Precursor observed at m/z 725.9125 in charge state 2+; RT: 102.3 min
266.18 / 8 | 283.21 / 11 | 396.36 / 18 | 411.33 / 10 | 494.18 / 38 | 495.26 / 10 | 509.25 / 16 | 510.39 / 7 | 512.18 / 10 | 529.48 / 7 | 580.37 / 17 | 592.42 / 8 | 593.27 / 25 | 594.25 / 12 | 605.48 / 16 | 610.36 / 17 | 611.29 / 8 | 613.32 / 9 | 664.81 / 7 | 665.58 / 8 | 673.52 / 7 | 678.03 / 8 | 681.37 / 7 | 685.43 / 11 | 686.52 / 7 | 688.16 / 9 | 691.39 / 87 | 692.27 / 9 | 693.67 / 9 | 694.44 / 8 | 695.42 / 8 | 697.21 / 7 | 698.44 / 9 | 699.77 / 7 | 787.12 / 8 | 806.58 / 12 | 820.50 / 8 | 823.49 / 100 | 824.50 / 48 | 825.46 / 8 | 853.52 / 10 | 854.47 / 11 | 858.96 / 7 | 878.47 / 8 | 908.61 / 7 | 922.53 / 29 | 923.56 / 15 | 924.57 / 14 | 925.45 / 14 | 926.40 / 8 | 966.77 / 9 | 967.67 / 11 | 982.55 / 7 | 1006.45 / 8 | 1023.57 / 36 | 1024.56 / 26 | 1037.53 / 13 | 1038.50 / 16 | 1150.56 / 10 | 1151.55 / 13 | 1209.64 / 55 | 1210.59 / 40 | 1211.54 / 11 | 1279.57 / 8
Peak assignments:
y2-NH3 266.18
y2 283.21
y3 396.36
b3-NH3 411.33
y4 509.25
y4 isotope 510.39
y5 580.37
y10++ 605.48
b5-H2O 610.36
y7 823.49
y7 isotope 824.50
b7-NH3 854.47
y8 922.53
y8 isotope 923.56
y9 1023.57
y9 isotope 1024.56
b9-H2O 1037.53
b9-NH3 1038.50
b10-H2O 1150.56
b10-NH3 1151.55
y10 1209.64
y10 isotope 1210.59
b11-NH3 1279.57
Assignment: QIWTVNEALIQK[Label:13C(6)15N(2)] [99%]
Calculated monoisotopic mass: 1449.8071 Da; Intensity explained: 52%; Backbone bonds with an ion: 8 of 11; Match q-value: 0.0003; Species: Homo sapiens; Measured neutral mass: 1449.810 Da; Stretches of unproven order: Q1-I2, N6-E7, Q11-K12

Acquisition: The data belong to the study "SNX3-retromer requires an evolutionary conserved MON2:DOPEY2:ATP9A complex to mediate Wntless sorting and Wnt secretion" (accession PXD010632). Species of origin: Homo sapiens. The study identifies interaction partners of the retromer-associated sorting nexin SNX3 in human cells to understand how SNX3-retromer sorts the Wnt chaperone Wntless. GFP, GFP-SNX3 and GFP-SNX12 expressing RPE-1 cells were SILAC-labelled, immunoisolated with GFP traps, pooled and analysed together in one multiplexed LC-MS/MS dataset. Sample details: strain: RPE-1; material: cell lysate; extract: GFP nanotrap immunoprecipitation; silac channels: GFP (light), GFP-SNX3 (medium), GFP-SNX12 (heavy). The proteins were cleaved with trypsin. Spectra from LTQ Orbitrap Velos, fragmentation method CID. Fragment m/z values are accurate only to about 0.5.